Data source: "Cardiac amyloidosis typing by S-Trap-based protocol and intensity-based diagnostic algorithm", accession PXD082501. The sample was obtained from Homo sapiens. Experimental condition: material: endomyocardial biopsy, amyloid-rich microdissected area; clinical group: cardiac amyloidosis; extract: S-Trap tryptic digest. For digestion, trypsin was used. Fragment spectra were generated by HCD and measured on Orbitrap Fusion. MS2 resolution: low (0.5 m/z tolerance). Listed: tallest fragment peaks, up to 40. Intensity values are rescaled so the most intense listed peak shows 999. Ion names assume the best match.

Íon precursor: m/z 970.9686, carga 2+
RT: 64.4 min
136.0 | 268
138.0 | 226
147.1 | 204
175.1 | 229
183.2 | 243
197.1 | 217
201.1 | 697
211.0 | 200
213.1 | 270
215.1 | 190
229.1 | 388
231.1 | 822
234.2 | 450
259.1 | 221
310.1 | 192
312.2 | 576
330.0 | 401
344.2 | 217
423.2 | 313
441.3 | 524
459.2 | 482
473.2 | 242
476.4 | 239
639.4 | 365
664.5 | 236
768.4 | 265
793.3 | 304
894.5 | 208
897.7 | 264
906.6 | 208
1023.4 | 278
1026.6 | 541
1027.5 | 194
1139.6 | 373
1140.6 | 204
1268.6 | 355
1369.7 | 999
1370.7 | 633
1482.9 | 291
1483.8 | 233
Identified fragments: 1369.7 is y11, 201.1 is a2, 1370.7 is y11 isotope, 312.2 is b3-18, 1026.6 is y8, 441.3 is b4-18, 459.2 is b4, 234.2 is y2, 229.1 is b2, 1139.6 is y9, 639.4 is y5, 1268.6 is y10, 1482.9 is y12, 136.0 is immonium Y, 768.4 is y6, 476.4 is y4, 1483.8 is y12 isotope, 906.6 is y15^2, 1140.6 is y9 isotope, 147.1 is y1, 211.0 is b2-18, 1027.5 is y8 isotope
Rank 1: EVTEITEIEEEYEISK (99%)
Modified residues: none
Formula: C84H133N17O35
Calculated mass: 1939.9150 Da
Mass error: +3.9 ppm
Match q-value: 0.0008
Species: Homo sapiens
Neutral mass: 1939.923 Da
Stretches of unproven order: T3-E4, E13-I14